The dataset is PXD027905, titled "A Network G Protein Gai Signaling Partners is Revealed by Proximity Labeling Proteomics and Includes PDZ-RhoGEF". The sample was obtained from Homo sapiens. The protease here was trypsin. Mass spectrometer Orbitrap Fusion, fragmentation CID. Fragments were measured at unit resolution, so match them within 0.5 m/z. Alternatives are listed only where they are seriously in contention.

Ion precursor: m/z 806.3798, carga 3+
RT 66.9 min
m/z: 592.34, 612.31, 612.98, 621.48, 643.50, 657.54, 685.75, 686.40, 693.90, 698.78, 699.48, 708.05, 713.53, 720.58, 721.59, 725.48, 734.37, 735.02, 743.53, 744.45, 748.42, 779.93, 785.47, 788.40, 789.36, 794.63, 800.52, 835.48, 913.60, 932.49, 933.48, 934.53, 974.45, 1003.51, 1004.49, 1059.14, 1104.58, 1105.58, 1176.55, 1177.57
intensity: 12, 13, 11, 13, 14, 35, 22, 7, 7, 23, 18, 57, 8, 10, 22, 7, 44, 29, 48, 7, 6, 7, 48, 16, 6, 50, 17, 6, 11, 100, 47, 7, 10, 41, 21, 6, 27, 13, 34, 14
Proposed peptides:
* [TMT6plex]-AAGAGGSGSESDHTAPSGVGSSWR | 90%
Mods: a TMT 6/10/11-plex tag on the N-terminus | Molecular formula: C96[13C]4H154N31[15N]O38 | Theoretical neutral mass: 2416.1206 Da | Share of listed intensity explained: 68% | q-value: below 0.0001 | From protein: Segment polarity protein dishevelled homolog DVL-1 (DVL1, O14640) | Residues: 594-617 | Species: Homo sapiens | Stretches of unproven order: A2-E10, S11-D12, G18-V19, G20-R24
Labelled peaks: y5 = 592.34, y12-H2O++ = 612.31, y12++ = 621.48, b13++ = 657.54, b14-H2O++ = 698.78, b14++ = 708.05, y14-H2O++ = 713.53, b15-H2O++ = 734.37, b15++ = 743.53, y7 = 748.42, parent-H2O+++ = 800.52, y8 = 835.48, b19++ = 913.60, y9 = 932.49, y9 13C = 933.48, b10 = 974.45, y10 = 1003.51, y10 13C = 1004.49, y23++ = 1059.14, y11 = 1104.58, y11 13C = 1105.58, b12 = 1176.55, b12 13C = 1177.57